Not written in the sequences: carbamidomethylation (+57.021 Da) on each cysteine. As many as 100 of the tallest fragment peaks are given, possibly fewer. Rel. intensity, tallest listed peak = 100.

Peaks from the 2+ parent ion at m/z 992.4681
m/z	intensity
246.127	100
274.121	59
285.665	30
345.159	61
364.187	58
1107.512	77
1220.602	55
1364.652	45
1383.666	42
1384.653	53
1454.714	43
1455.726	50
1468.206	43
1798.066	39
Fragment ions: 246.127 = a2 | 274.121 = b2 | 345.159 = b3 | 1107.512 = y10 | 1220.602 = y11 | 1383.666 = y12 | 1454.714 = y13 | 1455.726 = y13 13C
Interpretation: CLANAAYLGGQEMMEVVK [90%]
PTMs: only the fixed ones
Chemical formula: C84H138N22O27S3
Monoisotopic mass: 1982.9264 Da
Bond coverage: 6 of 17
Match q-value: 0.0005
From protein: Lipid droplet-associated hydrolase (LDAH, Q9H6V9)
Position in protein: 233-250
Protein's organism: Homo sapiens
Order not shown by the fragments: C1-L2, N4-A5, G9-K18

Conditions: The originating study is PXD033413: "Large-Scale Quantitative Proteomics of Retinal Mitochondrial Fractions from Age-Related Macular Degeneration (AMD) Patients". Sample from Homo sapiens. The sample: material: retinal pigment epithelium, organelle-enriched fraction; clinical group: no AMD (Minnesota Grading System stage 1). Proteolytic enzyme: trypsin. Run on Orbitrap Fusion Lumos.